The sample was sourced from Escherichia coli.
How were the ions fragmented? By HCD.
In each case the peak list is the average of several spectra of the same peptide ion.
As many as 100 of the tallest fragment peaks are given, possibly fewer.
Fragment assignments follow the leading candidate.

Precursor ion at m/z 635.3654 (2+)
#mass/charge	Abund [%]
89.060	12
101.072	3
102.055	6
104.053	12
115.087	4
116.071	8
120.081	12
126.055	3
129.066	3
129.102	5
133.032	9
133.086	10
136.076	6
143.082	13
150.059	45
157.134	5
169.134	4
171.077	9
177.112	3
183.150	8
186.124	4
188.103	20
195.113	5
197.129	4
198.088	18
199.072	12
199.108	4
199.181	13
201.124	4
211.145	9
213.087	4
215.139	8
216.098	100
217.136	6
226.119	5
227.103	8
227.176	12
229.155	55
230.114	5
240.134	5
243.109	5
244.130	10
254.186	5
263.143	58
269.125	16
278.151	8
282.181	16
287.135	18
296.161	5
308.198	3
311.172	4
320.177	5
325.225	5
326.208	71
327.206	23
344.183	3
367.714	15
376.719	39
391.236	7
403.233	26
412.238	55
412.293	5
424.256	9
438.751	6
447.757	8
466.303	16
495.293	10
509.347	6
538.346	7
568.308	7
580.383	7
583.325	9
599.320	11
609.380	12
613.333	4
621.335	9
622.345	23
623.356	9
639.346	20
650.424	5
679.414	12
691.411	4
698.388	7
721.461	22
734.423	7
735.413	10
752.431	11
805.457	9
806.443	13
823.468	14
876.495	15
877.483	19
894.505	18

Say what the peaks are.
150.059 -> y_1 +M | 263.143 -> y_2 +L | 216.098 -> b_2 +NT | 287.135 -> b_3 +A | 568.308 -> b_6 +PAI | 639.346 -> b_7 +A | 752.431 -> b_8 +L | 823.468 -> b_9 +A | 894.505 -> b_10 +A | 198.088 -> b_2-H2O | 199.072 -> b_2-NH3 | 269.125 -> b_3-H2O | 621.335 -> b_7-H2O | 734.423 -> b_8-H2O | 805.457 -> b_9-H2O | 806.443 -> b_9-NH3 | 876.495 -> b_10-H2O | 877.483 -> b_10-NH3 | 188.103 -> a_2 | 240.134 -> int. APA | 282.181 -> int. PAI | 327.206 -> int. ALAA | 466.303 -> int. PAIAL | 104.053 -> imm M

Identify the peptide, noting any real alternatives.
- NTAPAIALAALLM	0.99

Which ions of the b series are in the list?
b2, b3, b6, b7, b8, b9 and b10.